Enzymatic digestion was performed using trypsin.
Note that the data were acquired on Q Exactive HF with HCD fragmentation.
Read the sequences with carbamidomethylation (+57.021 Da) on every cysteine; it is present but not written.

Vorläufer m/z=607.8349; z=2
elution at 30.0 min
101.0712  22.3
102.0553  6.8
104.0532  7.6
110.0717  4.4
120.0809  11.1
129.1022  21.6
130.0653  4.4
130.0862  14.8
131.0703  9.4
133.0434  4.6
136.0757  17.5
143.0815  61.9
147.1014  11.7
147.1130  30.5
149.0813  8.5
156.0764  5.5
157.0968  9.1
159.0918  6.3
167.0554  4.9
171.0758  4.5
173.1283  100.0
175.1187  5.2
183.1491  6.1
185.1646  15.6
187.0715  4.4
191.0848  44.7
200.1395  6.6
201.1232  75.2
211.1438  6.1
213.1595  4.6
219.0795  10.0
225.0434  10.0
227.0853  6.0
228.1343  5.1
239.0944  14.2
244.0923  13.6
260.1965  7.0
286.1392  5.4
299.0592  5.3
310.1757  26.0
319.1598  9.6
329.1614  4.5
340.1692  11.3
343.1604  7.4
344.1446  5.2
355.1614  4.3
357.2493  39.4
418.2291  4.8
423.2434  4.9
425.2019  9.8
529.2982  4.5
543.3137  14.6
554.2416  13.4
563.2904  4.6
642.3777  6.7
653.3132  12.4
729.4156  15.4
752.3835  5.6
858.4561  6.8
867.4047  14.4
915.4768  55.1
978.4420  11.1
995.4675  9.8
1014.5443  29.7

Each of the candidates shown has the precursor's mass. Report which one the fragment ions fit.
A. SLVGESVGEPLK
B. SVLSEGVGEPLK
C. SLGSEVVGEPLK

The peptide is SLVGESVGEPLK (A).

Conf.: very high
What each peak is: y1 147.11 | y2 260.20 | y3 357.25 | y5 543.31 | y6 642.38 | y7 729.42 | y8 858.46 | y9 915.48 | y10 1014.54 | b2 201.12 | y1-H2O 129.10 | y1-NH3 130.09 | a2 173.13 | internal-VG 157.10 | internal-PL-CO 183.15 | internal-LV-CO 185.16 | internal-GE 187.07 | internal-PL 211.14 | internal-LV 213.16 | internal-VGE 286.14 | imm. E 102.06